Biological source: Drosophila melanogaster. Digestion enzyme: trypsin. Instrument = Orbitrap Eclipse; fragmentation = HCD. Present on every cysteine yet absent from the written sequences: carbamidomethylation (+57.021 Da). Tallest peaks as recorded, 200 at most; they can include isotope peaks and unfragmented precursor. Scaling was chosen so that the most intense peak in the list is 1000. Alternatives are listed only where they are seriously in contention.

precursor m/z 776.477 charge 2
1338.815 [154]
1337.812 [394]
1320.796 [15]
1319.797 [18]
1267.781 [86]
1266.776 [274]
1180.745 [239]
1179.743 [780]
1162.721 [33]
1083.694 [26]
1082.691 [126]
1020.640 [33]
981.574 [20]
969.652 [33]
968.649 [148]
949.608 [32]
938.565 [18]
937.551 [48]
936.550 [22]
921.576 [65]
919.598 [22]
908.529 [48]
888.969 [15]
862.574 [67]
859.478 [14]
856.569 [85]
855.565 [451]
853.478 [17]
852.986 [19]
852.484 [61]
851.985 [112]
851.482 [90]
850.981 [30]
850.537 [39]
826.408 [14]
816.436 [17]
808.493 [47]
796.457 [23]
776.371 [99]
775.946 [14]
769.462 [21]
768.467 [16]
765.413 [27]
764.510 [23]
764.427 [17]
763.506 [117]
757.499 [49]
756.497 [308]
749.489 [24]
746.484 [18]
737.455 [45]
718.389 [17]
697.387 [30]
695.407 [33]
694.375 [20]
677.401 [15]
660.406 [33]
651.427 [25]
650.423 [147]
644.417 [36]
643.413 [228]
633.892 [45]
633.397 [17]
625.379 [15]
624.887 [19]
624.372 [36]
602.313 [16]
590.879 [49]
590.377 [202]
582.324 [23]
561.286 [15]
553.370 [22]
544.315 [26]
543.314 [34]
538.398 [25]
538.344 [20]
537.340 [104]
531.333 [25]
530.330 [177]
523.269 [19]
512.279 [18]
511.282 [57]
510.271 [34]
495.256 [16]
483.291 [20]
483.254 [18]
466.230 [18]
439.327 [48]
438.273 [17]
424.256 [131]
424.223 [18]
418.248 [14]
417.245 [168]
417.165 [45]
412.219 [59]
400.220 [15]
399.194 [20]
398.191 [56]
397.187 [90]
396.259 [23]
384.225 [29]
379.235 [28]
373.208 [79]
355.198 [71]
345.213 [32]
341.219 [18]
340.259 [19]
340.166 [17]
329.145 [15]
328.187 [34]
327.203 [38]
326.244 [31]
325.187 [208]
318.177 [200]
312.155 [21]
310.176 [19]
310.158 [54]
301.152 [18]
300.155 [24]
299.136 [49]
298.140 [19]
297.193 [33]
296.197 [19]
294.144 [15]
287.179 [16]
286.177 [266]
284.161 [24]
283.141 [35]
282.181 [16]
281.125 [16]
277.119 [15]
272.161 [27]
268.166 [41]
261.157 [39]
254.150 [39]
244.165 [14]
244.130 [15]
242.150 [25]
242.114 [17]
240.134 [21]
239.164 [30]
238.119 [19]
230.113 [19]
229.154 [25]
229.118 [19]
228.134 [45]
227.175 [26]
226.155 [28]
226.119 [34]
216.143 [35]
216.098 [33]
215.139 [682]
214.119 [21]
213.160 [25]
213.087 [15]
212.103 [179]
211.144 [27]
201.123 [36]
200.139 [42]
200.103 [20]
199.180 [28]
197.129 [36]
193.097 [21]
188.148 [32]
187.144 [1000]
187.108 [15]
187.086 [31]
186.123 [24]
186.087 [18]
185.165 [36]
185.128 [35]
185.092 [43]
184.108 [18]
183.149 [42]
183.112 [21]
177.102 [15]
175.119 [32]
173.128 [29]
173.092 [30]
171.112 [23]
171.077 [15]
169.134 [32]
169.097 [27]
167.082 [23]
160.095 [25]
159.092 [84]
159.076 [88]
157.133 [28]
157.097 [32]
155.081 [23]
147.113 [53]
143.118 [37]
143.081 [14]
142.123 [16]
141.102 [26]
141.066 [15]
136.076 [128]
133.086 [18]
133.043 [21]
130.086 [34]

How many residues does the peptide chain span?
Peptide length = 15 residues.

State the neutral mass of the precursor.
Subtract 1.00728 from the m/z and multiply the result by 2: 1550.939 Da.

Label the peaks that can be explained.
147.113 (y1 +K) | 261.157 (y2 +N) | 318.177 (y3 +G) | 417.245 (y4 +V) | 530.330 (y5 +L) | 643.413 (y6 +L) | 756.497 (y7 +I) | 855.565 (y8 +V) | 968.649 (y9 +I) | 1082.691 (y10 +N) | 1179.743 (y11 +P) | 590.377 (y11++) | 1266.776 (y12 +S) | 633.892 (y12++) | 1337.812 (y13 +A) | 215.139 (b2 +TL) | 286.177 (b3 +A) | 373.208 (b4 +S) | 697.387 (b7 +PNI) | 796.457 (b8 +V) | 130.086 (y1-NH3) | 244.130 (y2-NH3) | 301.152 (y3-NH3) | 400.220 (y4-NH3) | 1162.721 (y11-NH3) | 624.887 (y12-H2O++) | 1319.797 (y13-H2O) | 660.406 (y13-H2O++) | 197.129 (b2-H2O) | 268.166 (b3-H2O) | 355.198 (b4-H2O) | 187.144 (a2) | 345.213 (a4) | 141.066 (int(AS-H2O)) | 157.097 (int(VG)) | 157.133 (int(LA-CO)) | 159.076 (int(AS)) | 167.082 (int(SP-H2O)) | 184.108 (int(PN-CO)) | 185.092 (int(SP)) | 185.128 (int(LA)) | 185.165 (int(IV-CO)) | 199.180 (int(IL-CO)) | 200.139 (int(NI-CO)) | 212.103 (int(PN)) | 213.160 (int(IV)) | 227.175 (int(IL)) | 228.134 (int(NI)) | 254.150 (int(LAS-H2O)) | 272.161 (int(LAS)) | 281.125 (int(SPN-H2O)) | 299.136 (int(SPN)) | 325.187 (int(PNI)) | 326.244 (int(IVI)) | 327.203 (int(NIV)) | 340.259 (int(ILL)) | 384.225 (int(LVGN)) | 412.219 (int(SPNI)) | 424.256 (int(PNIV)) | 439.327 (int(IVIL)) | 537.340 (int(PNIVI)) | 650.423 (int(PNIVIL)) | 188.148 (a2 isotope) | 216.143 (b2 isotope) | 287.179 (b3 isotope) | 418.248 (y4 isotope) | 531.333 (y5 isotope) | 538.344 (int(PNIVI) isotope) | 590.879 (y11++ isotope) | 644.417 (y6 isotope) | 651.427 (int(PNIVIL) isotope) | 757.499 (y7 isotope) | 856.569 (y8 isotope) | 969.652 (y9 isotope) | 1083.694 (y10 isotope) | 1180.745 (y11 isotope) | 1267.781 (y12 isotope) | 1320.796 (y13-H2O isotope) | 1338.815 (y13 isotope)

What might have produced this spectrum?
* TLASPNIVILLVGNK (confidence 0.99)

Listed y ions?
y1, y2, y3, y4, y5, y6, y7, y8, y9, y10, y11, y12 and y13.

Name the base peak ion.
The m/z 187.144 peak is a2, meaning the first 2 residues (TL), charge 1+, minus CO.

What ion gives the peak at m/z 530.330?
Identity of m/z 530.330: y5 - the last 5 residues (LVGNK), charge 1+.

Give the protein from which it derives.
small monomeric GTPase (Rab4-RB, B5RJE3), residues 152 to 166 (not unique: other genes encoding it, 1).